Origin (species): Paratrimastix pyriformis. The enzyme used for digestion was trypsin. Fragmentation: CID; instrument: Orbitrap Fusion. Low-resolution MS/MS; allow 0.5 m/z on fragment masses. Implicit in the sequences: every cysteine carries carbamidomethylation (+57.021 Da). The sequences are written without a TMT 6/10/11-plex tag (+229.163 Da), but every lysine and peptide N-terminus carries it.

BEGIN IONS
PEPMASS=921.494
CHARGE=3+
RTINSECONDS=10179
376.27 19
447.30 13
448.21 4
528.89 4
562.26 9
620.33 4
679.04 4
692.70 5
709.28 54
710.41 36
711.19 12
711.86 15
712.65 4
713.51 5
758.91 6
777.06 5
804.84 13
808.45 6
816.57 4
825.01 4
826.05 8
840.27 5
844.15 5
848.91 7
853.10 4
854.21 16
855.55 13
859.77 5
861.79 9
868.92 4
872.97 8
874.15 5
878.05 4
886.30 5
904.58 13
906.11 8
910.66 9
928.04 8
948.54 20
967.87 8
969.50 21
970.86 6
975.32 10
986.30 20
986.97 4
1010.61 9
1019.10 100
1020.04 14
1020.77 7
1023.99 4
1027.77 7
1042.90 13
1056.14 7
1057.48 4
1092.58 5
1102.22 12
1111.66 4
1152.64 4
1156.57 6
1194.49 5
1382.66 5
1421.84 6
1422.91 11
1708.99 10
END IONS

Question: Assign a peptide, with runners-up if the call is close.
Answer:
1) TYQLTMSGPNVWVFTVFDAK | 0.99

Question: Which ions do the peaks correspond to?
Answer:
| m/z | ion |
|---|---|
| 376.27 | y1 |
| 447.30 | y2 |
| 448.21 | y2 M+1 |
| 528.89 | y7++ |
| 562.26 | y3 |
| 709.28 | y4 |
| 711.86 | b11++ or y10-H2O++ |
| 804.84 | b12++ |
| 808.45 | y5 |
| 854.21 | b13++ |
| 1027.77 | b16++ |
| 1111.66 | b8 |
| 1421.84 | b11 |
| 1708.99 | y13 |

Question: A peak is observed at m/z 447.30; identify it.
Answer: At m/z 447.30 the ion is y2, which denotes the last 2 residues (AK), charge 1+.